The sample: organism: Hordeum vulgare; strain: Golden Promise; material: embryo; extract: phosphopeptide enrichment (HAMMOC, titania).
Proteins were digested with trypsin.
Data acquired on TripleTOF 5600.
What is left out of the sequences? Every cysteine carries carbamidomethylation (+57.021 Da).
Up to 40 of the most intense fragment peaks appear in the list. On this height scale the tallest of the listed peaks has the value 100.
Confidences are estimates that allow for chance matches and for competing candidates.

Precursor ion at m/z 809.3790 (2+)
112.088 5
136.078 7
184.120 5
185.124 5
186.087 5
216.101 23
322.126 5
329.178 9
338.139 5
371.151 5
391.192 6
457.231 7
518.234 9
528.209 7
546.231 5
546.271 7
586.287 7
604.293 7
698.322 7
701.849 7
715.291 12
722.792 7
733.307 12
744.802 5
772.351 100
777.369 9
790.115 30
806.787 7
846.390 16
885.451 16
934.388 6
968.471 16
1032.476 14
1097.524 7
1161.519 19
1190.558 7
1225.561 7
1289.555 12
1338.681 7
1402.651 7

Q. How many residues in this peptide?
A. 13 residues in total.

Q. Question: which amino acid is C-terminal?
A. R (arginine).

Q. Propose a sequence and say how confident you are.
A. SQLQEM[+15.9949]IPEQQDR (99%)

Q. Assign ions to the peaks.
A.
112.088 → imm R-NH3
216.101 → b2
329.178 → b3
546.271 → y4
586.287 → b5
701.849 → y11++
733.307 → b6
772.351 → y6
846.390 → b7
885.451 → y7
1032.476 → y8
1097.524 → y9-CH4SO
1161.519 → y9
1289.555 → y10
1402.651 → y11

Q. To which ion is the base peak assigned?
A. The ion y6 accounts for m/z 772.351: the last 6 residues (PEQQDR), charge 1+.